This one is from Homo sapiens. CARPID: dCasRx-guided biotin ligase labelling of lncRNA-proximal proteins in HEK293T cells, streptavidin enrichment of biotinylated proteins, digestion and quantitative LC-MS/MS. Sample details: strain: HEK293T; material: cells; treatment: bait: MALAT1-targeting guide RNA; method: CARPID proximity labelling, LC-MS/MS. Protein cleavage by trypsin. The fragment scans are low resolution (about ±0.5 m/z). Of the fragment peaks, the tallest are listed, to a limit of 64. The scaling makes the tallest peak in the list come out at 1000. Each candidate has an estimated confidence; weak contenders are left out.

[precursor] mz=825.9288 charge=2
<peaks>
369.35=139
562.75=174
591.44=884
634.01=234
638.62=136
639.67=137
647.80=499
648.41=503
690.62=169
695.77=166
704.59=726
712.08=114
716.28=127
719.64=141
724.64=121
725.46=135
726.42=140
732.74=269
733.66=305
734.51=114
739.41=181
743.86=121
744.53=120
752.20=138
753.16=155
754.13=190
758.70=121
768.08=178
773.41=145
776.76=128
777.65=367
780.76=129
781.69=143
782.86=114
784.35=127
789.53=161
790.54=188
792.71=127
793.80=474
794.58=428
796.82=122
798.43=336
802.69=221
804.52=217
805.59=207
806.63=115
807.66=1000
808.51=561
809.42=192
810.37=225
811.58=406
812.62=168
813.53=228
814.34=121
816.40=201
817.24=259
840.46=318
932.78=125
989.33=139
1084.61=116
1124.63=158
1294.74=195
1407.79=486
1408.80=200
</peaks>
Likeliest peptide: PPSSNIEDFHGLLPK [0.95]
Modified residues: none; Calculated monoisotopic mass: 1649.8413 Da; Mass error: +1.0 ppm; Explained intensity: 32%; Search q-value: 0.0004; Protein: Matrin-3 (MATR3, P43243); Observed mass: 1649.843 Da; Specificity: one end was not made by the enzyme; Stretches of unproven order: P2-S4, N5-E7, F9-H10, P14-K15
Fragment assignments: 591.44 [b11^2+]; 704.59 [b13^2+]; 647.80 [b12^2+]; 1407.79 [b13]; 811.58 [y7]; 777.65 [y14^2+]; 840.46 [b8]; 817.24 [precursor-18^2+]; 1408.80 [b13 M+1]; 1294.74 [b12]; 812.62 [y7 M+1]; 1124.63 [b10]; 369.35 [b4]; 725.46 [b7]